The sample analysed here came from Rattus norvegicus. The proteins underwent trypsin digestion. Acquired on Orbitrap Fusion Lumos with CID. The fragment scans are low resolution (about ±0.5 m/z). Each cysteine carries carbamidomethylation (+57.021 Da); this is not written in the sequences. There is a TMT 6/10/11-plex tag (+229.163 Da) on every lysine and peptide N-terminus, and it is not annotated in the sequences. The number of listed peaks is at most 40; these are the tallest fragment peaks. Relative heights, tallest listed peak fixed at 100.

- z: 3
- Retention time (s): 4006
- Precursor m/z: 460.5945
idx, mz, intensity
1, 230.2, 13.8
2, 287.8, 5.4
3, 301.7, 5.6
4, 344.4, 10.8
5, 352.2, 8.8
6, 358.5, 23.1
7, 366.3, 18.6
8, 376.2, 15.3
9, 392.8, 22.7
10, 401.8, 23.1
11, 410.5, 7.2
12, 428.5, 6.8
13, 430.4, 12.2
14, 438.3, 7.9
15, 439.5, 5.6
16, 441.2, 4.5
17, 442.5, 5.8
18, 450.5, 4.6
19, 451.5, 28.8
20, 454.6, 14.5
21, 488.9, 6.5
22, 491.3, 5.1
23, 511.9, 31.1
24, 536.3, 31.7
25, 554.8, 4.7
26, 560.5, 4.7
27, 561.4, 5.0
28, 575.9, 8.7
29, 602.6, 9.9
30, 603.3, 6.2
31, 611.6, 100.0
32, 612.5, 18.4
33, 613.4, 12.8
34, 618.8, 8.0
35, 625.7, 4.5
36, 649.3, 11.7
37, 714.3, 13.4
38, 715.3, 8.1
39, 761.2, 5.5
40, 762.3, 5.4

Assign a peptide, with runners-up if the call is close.
1. SREEICK | 98%

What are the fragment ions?
301.7 is b3^2+, 366.3 is b4^2+, 376.2 is y1, 536.3 is y2, 649.3 is y3

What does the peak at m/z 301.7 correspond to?
The ion b3^2+ accounts for m/z 301.7: the first 3 residues (SRE), charge 2+.

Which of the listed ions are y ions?
y1, y2 and y3.

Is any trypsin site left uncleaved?
The sequence shows 1: after R2.

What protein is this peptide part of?
N-acetylgalactosamine kinase (Galk2, Q5XIG6), residues 296 to 302.